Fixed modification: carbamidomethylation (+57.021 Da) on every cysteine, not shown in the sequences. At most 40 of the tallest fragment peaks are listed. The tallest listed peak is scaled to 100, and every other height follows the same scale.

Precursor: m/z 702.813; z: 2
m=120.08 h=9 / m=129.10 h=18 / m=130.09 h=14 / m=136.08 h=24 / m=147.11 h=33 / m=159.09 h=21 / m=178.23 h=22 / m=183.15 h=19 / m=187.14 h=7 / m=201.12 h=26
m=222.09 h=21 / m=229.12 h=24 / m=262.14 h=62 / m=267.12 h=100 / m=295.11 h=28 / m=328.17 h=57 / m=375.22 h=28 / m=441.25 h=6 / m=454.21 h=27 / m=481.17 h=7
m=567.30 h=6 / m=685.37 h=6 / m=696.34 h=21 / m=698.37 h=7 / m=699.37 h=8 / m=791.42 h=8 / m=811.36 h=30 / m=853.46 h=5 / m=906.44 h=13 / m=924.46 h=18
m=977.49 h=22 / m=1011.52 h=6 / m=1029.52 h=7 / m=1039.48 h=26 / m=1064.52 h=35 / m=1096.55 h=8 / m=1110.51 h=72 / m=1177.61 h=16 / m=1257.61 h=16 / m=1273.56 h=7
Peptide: MYADIDEICFK [confident, 99%]
Molecular formula: C62H93N13O20S2
Bonds covered: 9 of 10
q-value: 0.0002
Neutral mass: 1403.611 Da
Fragment matches: 147.11: y1, 454.21: y3, 567.30: y4, 696.34: y5, 811.36: y6, 924.46: y7, 1039.48: y8, 1110.51: y9, 1273.56: y10, 295.11: b2, 481.17: b4, 129.10: y1-H2O, 130.09: y1-NH3, 906.44: y7-H2O, 267.12: a2, 201.12: internal DI-CO, 229.12: internal DI, 120.08: immonium F, 136.08: immonium Y

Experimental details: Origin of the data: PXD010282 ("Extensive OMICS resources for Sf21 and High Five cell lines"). The study covers Spodoptera frugiperda and Trichoplusia ni. Experimental condition: strain: High Five; material: cells; extract: tryptic peptides, high pH reversed-phase prefractionated; method: MaxQuant Andromeda peak list, HCD FTMS. Peptides were generated by digestion with trypsin. These are deconvoluted peaks, so an ion of higher charge, the precursor included, can appear at its 1+ m/z.